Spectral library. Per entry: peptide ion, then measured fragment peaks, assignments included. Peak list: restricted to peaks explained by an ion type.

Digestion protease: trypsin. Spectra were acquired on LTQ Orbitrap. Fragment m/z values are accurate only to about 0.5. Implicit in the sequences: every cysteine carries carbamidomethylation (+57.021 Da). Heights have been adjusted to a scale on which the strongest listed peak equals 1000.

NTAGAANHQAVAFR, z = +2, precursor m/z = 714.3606
```text
#1 393.4 / 171 (y3)
#2 492.4 / 37 (y4)
#3 571.5 / 98 (y11^2)
#4 606.8 / 235 (y12^2)
#5 691.5 / 178 (y6)
#6 705.6 / 589 (prec-H2O^2)
#7 706.3 / 1000 (prec-NH3^2)
#8 737.4 / 38 (b8)
#9 828.5 / 119 (y7)
#10 829.6 / 46 (y7 iso1)
#11 865.5 / 43 (b9)
#12 936.5 / 84 (b10)
#13 942.6 / 98 (y8)
#14 943.7 / 49 (y8 iso1)
#15 1013.6 / 165 (y9)
#16 1014.6 / 73 (y9 iso1)
#17 1018.5 / 33 (b11-NH3)
#18 1035.5 / 191 (b11)
#19 1036.6 / 63 (b11 iso1)
#20 1106.6 / 61 (b12)
#21 1141.7 / 128 (y11)
#22 1142.8 / 65 (y11 iso1)
#23 1253.6 / 68 (b13)
#24 1254.7 / 37 (b13 iso1)
```
Est. probability: 0.99